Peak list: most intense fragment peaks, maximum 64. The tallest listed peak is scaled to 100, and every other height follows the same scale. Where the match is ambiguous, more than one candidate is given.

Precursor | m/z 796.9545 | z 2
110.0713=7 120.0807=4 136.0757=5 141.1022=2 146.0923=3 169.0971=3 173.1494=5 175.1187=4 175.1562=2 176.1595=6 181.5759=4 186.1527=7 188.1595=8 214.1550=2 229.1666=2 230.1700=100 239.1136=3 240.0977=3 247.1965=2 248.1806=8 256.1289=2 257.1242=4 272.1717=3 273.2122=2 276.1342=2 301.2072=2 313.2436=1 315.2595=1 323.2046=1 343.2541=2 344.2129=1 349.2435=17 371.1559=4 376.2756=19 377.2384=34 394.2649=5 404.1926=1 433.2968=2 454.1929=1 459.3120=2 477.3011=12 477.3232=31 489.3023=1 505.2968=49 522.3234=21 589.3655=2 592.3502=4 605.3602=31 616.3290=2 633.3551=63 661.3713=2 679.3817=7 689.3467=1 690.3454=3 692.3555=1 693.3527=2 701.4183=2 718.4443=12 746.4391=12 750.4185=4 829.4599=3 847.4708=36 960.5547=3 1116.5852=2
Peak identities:
mz,ion
376.28,y1 +K(+229.16)
477.32,y2 +T
592.35,y3 +D
679.38,y4 +S
750.42,y5 +A
847.47,y6 +P
960.55,y7 +I
377.24,b1 +(+229.16)-F
505.30,b2 +Q
633.36,b3 +Q
746.44,b4 +I
1116.59,b8
459.31,y2-H2O
661.37,y4-H2O
829.46,y6-H2O
616.33,b3-NH3
349.24,a1
477.30,a2
605.36,a3
718.44,a4
141.10,internal PA-CO
169.10,internal PA
256.13,internal PAS
257.12,internal QQ
371.16,internal PASD
120.08,imm(F)
230.17,cleaved tag
Possible identities:
1. (+229.16)-FQQIPASDTK(+229.16) | confident, 99%
Elemental formula: C66[13C]8H119N15[15N]2O21
Monoisotopic mass: 1591.8976 Da
Cleavages seen: 9 of 9
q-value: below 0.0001

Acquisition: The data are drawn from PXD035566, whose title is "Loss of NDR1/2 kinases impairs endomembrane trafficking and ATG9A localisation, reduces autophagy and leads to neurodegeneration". The sample analysed here came from Mus musculus. The study asks how loss of the kinases NDR1 and NDR2 in neurons affects brain proteostasis, endocytosis and autophagy. Hippocampi from five neuron-specific Ndr1/2 double knockout mice and five control littermates at postnatal day 20 were TMT 10-plex labelled and analysed for total proteome and phosphoproteome. Only two runs are deposited: one high-pH fraction of the total proteome acquired with two fragmentation methods. The sample: strain: C57BL/6J background; material: hippocampus; time: postnatal day 20; extract: total proteome (phospho-enrichment flow-through), high-pH reversed-phase fraction; tmt mix: 5 control and 5 Ndr1/2 double knockout hippocampi; fraction: high-pH fraction 4. Enzyme: trypsin. Data were collected with HCD fragmentation on Orbitrap Eclipse.